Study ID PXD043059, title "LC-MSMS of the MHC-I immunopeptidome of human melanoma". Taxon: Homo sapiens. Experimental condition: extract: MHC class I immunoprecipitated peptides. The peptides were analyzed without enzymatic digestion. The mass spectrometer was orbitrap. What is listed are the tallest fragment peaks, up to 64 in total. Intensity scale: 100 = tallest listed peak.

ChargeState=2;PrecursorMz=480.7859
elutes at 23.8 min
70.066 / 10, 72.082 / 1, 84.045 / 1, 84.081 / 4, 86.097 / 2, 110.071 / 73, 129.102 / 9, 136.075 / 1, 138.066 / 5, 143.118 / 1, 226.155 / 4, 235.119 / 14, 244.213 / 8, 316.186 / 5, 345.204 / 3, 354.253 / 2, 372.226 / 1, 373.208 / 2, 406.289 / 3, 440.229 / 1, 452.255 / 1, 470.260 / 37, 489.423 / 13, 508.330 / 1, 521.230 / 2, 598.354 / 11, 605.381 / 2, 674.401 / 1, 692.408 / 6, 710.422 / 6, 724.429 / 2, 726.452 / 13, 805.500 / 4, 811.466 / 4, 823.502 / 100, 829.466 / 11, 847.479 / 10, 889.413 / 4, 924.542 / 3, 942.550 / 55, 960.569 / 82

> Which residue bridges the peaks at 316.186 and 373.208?
Gap: 57.022 | Match: glycine (G) | Residue mass: 57.021

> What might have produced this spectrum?
HPKKPGPSL (0.99)

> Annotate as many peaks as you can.
823.502 is y8+ | 110.071 is immonium H | 470.260 is y5+ | 235.119 is b2+ | 726.452 is y7+ | 829.466 is b8+ | 598.354 is y6+ | 70.066 is immonium P | 316.186 is y3+ | 226.155 is int(PK) | 84.081 is immonium K-NH3 | 345.204 is b3-H2O+ | 373.208 is y4+ | 86.097 is immonium L/I | 724.429 is b7-H2O+

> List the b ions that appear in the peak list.
b2 and b8.

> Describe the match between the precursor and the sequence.
The calculated m/z equals 480.7849; accordingly, the error equals +2.1 ppm.